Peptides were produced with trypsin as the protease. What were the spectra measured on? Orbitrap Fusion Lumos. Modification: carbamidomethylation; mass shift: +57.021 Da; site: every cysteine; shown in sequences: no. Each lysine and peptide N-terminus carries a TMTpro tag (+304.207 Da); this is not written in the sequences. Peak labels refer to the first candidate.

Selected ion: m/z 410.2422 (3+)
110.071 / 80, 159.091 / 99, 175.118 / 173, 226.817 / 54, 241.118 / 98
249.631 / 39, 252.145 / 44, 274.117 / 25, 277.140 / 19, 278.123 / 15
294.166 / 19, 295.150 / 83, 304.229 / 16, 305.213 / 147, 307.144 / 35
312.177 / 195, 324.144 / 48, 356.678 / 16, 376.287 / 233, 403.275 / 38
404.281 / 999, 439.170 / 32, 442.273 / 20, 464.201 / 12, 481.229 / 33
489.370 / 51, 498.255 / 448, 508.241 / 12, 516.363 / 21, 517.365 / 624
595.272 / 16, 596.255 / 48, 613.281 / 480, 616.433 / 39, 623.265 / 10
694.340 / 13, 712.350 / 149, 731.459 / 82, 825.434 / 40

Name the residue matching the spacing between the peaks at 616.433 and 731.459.
Delta = 115.026; match: aspartate (D) (residue mass 115.027).

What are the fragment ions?
175.118 y1 +R | 312.177 y2 +H | 498.255 y3 +W | 249.631 y3(2+) | 613.281 y4 +D | 307.144 y4(2+) | 712.350 y5 +V | 356.678 y5(2+) | 825.434 y6 +L | 404.281 b1 +V | 517.365 b2 +L | 616.433 b3 +V | 731.459 b4 +D | 294.166 y2-H2O | 295.150 y2-NH3 | 481.229 y3-NH3 | 241.118 y3-NH3(2+) | 595.272 y4-H2O | 596.255 y4-NH3 | 694.340 y5-H2O | 376.287 a1 | 489.370 a2 | 324.144 int. WH | 439.170 int. DWH | 110.071 immonium H | 159.091 immonium W | 305.213 tag ion

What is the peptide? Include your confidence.
VLVDWHR
ID confidence: confident, 99%

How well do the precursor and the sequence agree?
-0.1 ppm, based on a calculated m/z of 410.2422.

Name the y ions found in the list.
y1, y2, y3, y4, y5 and y6.

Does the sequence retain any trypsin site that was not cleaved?
It has none.

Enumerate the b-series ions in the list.
b1, b2, b3 and b4.